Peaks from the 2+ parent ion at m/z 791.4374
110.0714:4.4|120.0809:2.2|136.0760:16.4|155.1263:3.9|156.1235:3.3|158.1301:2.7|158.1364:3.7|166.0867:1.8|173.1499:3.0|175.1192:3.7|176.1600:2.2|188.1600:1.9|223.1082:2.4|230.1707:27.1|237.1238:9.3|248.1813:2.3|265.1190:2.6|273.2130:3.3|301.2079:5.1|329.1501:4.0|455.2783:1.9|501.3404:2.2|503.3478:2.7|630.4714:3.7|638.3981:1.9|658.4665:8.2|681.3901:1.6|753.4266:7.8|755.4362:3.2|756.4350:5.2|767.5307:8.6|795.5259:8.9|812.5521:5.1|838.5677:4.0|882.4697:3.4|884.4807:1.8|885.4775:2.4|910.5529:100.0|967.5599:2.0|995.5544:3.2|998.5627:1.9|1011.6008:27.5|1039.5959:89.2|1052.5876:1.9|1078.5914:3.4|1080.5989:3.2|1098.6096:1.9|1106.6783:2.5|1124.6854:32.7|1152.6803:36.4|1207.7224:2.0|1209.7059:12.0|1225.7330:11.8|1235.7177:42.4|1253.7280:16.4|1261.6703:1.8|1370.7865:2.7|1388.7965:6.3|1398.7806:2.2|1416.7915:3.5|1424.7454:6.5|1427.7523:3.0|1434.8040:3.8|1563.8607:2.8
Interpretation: [+229.1629]-AK[+229.1629]HDELTYF [confident]
Theoretical neutral mass: 1580.8604 Da
Precursor mass error: -0.1 ppm
Share of listed intensity explained: 79%
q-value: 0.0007
From protein: Cystatin-B (CSTB, P04080)
Residues: 90-98
Protein's organism: Homo sapiens
Neutral mass: 1580.860 Da
Order not fixed by the main ion series: none
Ion assignments: 110.0714 immonium H | 120.0809 immonium F | 136.0760 immonium Y | 166.0867 y1 | 230.1707 whole tag | 237.1238 int(TY-CO) | 265.1190 int(TY) | 273.2130 a1 | 301.2079 b1 | 329.1501 y2 | 630.4714 a2 | 658.4665 b2 | 767.5307 a3 | 795.5259 b3 | 910.5529 b4 | 1011.6008 a5 | 1039.5959 b5 | 1124.6854 a6 | 1152.6803 b6 | 1225.7330 a7 | 1235.7177 b7-H2O | 1253.7280 b7 | 1388.7965 a8 | 1398.7806 b8-H2O | 1416.7915 b8

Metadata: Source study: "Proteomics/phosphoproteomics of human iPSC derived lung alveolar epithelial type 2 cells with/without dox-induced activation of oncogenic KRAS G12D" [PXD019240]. The sample comes from Homo sapiens. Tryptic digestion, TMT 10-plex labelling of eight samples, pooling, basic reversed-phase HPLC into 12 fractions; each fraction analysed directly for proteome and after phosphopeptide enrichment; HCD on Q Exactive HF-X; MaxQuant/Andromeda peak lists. Sample conditions: strain: iPSC line with NKX2-1 GFP and SFTPC tdTomato reporters; material: iPSC-derived alveolar epithelial type 2 cells; genotype: doxycycline-inducible KRAS G12D in AAVS1; extract: whole proteome; tmt mix: doxycycline vs vehicle. For digestion, trypsin was used. Instrument = Q Exactive HF-X. These are deconvoluted peaks, so an ion of higher charge, the precursor included, can appear at its 1+ m/z.